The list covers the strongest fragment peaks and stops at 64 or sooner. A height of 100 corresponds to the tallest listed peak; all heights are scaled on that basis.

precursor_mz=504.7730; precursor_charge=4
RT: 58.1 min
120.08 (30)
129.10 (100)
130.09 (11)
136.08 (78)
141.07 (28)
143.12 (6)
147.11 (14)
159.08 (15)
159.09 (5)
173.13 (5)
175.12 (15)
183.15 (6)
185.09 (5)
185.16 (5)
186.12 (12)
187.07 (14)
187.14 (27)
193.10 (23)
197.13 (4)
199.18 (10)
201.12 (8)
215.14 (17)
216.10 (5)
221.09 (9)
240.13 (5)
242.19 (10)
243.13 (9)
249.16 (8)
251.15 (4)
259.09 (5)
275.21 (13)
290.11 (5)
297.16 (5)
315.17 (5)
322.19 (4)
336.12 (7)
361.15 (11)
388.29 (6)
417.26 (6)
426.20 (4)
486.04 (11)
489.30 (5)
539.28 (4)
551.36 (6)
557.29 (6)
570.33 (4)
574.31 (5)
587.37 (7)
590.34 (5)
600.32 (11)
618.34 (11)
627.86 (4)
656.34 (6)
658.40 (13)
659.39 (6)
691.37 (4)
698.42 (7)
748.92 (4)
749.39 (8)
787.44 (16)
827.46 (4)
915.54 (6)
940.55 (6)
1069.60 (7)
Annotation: [(147.11, "y1 +K"), (275.21, "y2 +K"), (388.29, "y3 +L"), (551.36, "y4 +Y"), (698.42, "y5 +F"), (827.46, "y6 +E"), (940.55, "y7 +L"), (1069.60, "y8 +E"), (627.86, "y10++ +GK"), (748.92, "y12++ +LE"), (187.07, "b2 +AD"), (129.10, "y1-H2O"), (130.09, "y1-NH3"), (590.34, "y9-H2O++"), (159.08, "a2"), (216.10, "a3"), (297.16, "internal-EGK-H2O"), (315.17, "internal-EGK"), (336.12, "internal-DGY"), (120.08, "imm F"), (136.08, "imm Y")]
Best match: ADGYILEGKELEFYLKK
Est. probability: 99%
Elemental formula: C95H146N20O28
Calculated monoisotopic mass: 2015.0615 Da
Precursor mass error: +0.7 ppm
Order not shown by the fragments: A1-D2, G3-I5, L6-E7, G8-K9

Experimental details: The digesting enzyme was trypsin. Precursors were fragmented using HCD; instrument: Q Exactive.